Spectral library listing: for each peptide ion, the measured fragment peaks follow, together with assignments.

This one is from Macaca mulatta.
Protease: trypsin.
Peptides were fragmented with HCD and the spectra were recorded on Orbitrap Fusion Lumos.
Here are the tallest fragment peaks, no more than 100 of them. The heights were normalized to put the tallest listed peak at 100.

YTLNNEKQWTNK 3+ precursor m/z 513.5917
130.065	3	?
130.086	4	y1-NH3
136.076	100	imm Y
136.085	2	?
147.044	4	?
147.113	7	y1
159.092	3	imm W
175.087	1	?
178.218	2	?
183.112	1	?
187.144	17	int. TL-CO
192.102	29	?
197.128	2	int. TL-H2O
202.086	3	?
209.092	1	?
211.108	1	?
215.139	5	int. TL
216.098	1	int. TN
226.119	4	?
228.134	4	int. LN
229.093	3	int. NN
230.081	1	?
237.124	32	a2
240.135	1	?
243.145	1	y2-H2O
244.093	1	int. NE
244.129	4	y2-NH3
247.108	4	b2-H2O
261.156	13	y2
265.119	11	b2
333.182	1	?
341.109	1	?
342.178	1	int. LNN
358.136	2	int. NNE
360.193	1	b3-H2O
362.204	10	y3
443.227	2	int. TLNN
469.205	1	?
471.219	2	int. LNNE
498.917	2	?
501.912	1	?
507.924	1	?
515.755	2	y8-NH3++
524.265	5	y8++
531.254	1	y4-NH3
548.283	12	y4
563.769	1	?
564.264	2	?
572.273	3	?
572.774	6	y9-NH3++
581.287	22	y9++
586.771	1	?
597.270	1	?
614.293	1	?
620.306	2	?
628.823	3	y10-H2O++
629.318	7	y10-NH3++
637.829	40	y10++
641.307	1	?
643.314	2	?
658.331	4	y5-H2O
659.319	6	y5-NH3
666.336	2	?
670.837	1	?
671.335	1	?
676.341	9	y5
679.347	4	y11-H2O++
679.843	7	y11-NH3++
688.352	36	y11++
693.343	5	?
727.371	2	?
787.405	2	y6-NH3
797.489	1	?
800.364	1	?
804.437	9	y6
811.399	1	?
828.416	3	?
884.395	1	?
896.414	1	?
901.417	2	?
913.453	2	?
915.469	1	y7-H2O
916.453	1	y7-NH3
933.476	6	y7
996.491	1	?
997.475	2	?
1014.495	4	?
1016.460	2	?
1030.497	3	y8-NH3
1047.520	8	y8
1115.541	1	?
1127.522	2	?
1129.534	1	?
1143.561	1	y9-H2O
1144.537	5	y9-NH3
1161.562	9	y9
1230.589	1	?
P(correct): 99%